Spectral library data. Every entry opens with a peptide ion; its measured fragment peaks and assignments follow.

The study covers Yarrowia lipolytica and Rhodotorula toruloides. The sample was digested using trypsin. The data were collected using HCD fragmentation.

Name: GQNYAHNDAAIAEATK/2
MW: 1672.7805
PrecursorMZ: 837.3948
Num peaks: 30
110.070 227 imm(H)
117.271 164
124.224 155
132.880 159
161.602 218
178.310 352
178.328 548
186.086 372 b2
207.499 208
217.629 261
248.160 422 y2
250.117 265
300.129 322 b3
319.197 443 y3
448.247 323 y4
519.277 679 y5
570.786 635 y11²⁺
671.289 312 b6
694.932 250
744.858 560 y14²⁺
828.880 685 p-NH3²⁺
900.345 349 b8
1003.505 415 y10
1042.423 622 b10
1140.561 999 y11
1155.512 631 b11
1178.559 626
1211.593 633 y12
1226.525 363
1355.586 308 b13
Confidence in the match: 0.99

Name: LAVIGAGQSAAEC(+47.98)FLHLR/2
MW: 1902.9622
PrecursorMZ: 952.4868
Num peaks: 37
115.074 87
120.080 106 imm(F)
175.119 265 y1
178.324 454
185.128 354 b2
202.524 112
284.198 760 b3
288.204 521 y2
369.287 142
412.259 186
416.944 127
425.263 999 y3
428.260 227
538.348 765 y4
541.987 137
628.013 136
685.418 432 y5
687.382 136
754.356 462 y14²⁺
797.456 155 b9
810.900 535 y15²⁺
836.417 630 y6
860.433 209 y16²⁺
867.231 175
943.477 210 p-H2O²⁺
965.457 317 y7
1033.500 126
1036.492 656 y8
1046.477 306
1047.501 535
1048.499 623
1107.523 384 y9
1194.561 774 y10
1379.642 382 y12
1450.688 268 y13
1507.702 781 y14
1570.667 156
Confidence in the match: 0.90

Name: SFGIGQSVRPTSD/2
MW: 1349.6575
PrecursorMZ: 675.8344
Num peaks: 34
111.083 27
111.792 28
115.086 35
123.668 37
138.785 45
143.117 133
143.760 35
155.253 37
156.812 39
163.368 41
175.117 63
178.320 204
207.112 253 a2
235.106 179 b2
253.755 50
292.128 398 b3
349.419 48
377.217 177 a4
405.213 58 b4
419.176 51 y4
434.239 57
496.452 55
575.279 136 y5
641.283 51
657.345 66
666.836 87 p-H2O²⁺
761.377 311 y7
889.437 124 y8
929.424 75 y9-NH3
930.841 53
932.492 168 b9
946.458 999 y9
1059.546 87 y10
1116.563 344 y11
Confidence in the match: 0.99